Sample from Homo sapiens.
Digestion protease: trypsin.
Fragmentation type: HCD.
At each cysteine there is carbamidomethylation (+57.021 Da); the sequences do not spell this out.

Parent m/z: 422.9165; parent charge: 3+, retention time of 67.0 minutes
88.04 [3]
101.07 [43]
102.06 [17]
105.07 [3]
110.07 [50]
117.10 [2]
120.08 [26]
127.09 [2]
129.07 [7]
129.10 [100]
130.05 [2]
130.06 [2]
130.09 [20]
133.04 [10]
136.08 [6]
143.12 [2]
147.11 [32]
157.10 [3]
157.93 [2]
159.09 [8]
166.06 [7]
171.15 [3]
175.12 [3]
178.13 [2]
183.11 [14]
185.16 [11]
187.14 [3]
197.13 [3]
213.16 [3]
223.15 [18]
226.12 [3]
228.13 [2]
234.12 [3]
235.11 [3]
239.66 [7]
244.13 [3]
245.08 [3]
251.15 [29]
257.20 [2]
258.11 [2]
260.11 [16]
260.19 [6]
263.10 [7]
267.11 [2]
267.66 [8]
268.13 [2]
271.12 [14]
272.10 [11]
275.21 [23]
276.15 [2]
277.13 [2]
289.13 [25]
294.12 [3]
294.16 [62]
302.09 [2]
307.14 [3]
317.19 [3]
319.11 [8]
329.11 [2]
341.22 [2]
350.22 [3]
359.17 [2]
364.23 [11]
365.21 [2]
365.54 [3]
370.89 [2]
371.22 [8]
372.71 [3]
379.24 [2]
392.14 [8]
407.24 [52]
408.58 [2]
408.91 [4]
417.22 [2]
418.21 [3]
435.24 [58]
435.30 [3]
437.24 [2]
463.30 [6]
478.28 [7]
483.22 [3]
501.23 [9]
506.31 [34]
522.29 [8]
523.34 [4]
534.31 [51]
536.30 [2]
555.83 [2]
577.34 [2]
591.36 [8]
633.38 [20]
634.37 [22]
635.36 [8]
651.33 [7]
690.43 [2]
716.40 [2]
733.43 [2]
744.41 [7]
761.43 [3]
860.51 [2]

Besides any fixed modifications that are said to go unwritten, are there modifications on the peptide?
Yes. To be listed: carbamylation on the N-terminus.

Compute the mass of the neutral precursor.
Neutral mass = 3 × (m/z − 1.00728) = 1265.728 Da.

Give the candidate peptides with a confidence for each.
[Carbamyl]-LHIVQVVCKK
Match probability: 99%

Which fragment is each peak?
y1 +K 147.11
y2 +K 275.21
y3 +C 435.24
y4 +V 534.31
y4^2 267.66
y5 +V 633.38
y5^2 317.19
y6 +Q 761.43
y7 +V 860.51
y9^2 +HI 555.83
y9^3 370.89
b1 +[Carbamyl]-L 157.10
b2 +H 294.16
b3 +I 407.24
b4 +V 506.31
b5 +Q 634.37
b6 +V 733.43
y1-17 130.09
y2-18 257.20
y3-18 417.22
y3-17 418.21
y6-17 744.41
y6-17^2 372.71
b2-18 276.15
b6-17 716.40
a1 129.10
a3 379.24
int(IV-28) 185.16
int(IV) 213.16
int(HI-28) 223.15
int(VQ) 228.13
int(HI) 251.15
int(VC) 260.11
int(CK) 289.13
int(IVQ) 341.22
int(HIV) 350.22
int(VVC) 359.17
int(HIVQ) 478.28
Imm-Q 101.07
Imm-H 110.07
Imm-C(cam) 133.04